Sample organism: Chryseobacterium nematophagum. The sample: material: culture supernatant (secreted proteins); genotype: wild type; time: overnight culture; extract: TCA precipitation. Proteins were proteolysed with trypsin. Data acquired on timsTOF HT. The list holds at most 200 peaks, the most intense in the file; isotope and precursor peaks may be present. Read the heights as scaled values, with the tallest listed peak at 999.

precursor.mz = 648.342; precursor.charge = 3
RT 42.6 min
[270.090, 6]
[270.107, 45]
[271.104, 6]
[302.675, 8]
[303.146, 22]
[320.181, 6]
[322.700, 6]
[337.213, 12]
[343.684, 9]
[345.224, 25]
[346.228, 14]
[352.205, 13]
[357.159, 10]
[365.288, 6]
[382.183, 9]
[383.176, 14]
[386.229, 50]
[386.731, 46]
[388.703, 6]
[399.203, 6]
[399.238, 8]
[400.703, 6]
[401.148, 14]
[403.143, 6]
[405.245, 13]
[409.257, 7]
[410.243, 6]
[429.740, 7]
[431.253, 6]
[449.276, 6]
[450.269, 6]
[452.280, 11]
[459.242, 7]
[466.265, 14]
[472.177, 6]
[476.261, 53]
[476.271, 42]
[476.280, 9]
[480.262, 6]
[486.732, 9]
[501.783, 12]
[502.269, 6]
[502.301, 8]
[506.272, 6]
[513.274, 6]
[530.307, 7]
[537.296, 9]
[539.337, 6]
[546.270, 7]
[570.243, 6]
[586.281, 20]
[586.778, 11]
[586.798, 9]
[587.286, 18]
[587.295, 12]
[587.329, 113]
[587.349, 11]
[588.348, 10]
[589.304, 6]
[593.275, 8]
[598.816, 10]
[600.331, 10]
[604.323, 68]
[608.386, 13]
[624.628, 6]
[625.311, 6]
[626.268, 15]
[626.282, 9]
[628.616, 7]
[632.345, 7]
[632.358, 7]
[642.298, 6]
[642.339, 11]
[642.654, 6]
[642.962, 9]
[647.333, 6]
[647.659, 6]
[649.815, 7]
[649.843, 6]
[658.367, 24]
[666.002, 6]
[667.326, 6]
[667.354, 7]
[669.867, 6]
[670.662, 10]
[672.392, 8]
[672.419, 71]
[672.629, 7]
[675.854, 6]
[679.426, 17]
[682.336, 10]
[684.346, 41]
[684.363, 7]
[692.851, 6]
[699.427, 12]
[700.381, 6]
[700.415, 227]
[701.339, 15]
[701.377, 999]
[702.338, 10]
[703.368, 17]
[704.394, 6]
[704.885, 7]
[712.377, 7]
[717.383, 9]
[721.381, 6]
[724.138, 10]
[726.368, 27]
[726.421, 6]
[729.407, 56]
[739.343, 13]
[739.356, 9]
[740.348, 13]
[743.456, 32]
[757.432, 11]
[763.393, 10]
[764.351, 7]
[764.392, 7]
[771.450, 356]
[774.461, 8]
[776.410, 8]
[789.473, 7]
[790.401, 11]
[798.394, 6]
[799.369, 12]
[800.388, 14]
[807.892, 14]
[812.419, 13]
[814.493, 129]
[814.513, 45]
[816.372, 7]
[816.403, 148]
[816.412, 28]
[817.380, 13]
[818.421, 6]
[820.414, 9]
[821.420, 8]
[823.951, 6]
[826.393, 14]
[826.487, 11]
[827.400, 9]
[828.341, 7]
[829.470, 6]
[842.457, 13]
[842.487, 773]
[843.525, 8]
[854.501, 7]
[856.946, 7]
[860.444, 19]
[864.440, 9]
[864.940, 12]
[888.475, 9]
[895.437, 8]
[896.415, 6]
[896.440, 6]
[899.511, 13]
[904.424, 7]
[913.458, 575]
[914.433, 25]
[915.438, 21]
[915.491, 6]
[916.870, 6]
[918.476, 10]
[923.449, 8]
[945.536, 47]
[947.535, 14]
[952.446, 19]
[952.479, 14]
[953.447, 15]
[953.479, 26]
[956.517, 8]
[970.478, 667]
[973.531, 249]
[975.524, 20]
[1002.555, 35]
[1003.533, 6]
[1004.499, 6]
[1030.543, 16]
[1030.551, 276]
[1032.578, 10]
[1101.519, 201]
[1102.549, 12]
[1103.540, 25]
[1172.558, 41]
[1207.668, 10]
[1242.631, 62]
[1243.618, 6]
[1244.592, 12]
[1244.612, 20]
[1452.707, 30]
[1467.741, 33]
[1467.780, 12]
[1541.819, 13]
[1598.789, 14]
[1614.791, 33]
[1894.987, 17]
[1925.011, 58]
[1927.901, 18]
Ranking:
1. YRPLGIAAMGPDPQMIGR | firm, 99%
Chemical formula: C85H139N25O23S2
Bond coverage: 13 of 17
Protein: Gliding motility protein GldN (gldN, A0A3M7LAE5)
Precursor neutral mass: 1942.004 Da
Residues whose order the peaks leave open: Y1-R2, P3-L4, I16-R18
Matched peaks: internal GPD = 270.11 | b2-NH3 = 303.15 | y3 = 345.22 | internal PQM = 357.16 | b7++ = 386.23 | b7++ isotope = 386.73 | internal MGPD = 401.15 | y4-NH3 = 459.24 | y4 = 476.26 | b4 = 530.31 | y5-NH3 = 587.30 | b5 = 587.33 | y5 = 604.32 | precursor-H2O+++ = 642.34 | a6 = 672.42 | y6-NH3 = 684.35 | b6 = 700.42 | y6 = 701.38 | a7 = 743.46 | b7 = 771.45 | y7-H2O = 798.39 | y7-NH3 = 799.37 | y16++ = 812.42 | a8 = 814.49 | y7 = 816.40 | b8 = 842.49 | y8-H2O = 895.44 | y8-H2O isotope = 896.44 | y8 = 913.46 | a9 = 945.54 | y9 = 970.48 | b9 = 973.53 | a10 = 1002.56 | b10 = 1030.55 | y10 = 1101.52 | y11 = 1172.56 | b12 = 1242.63 | b14 = 1467.74 | b15 = 1598.79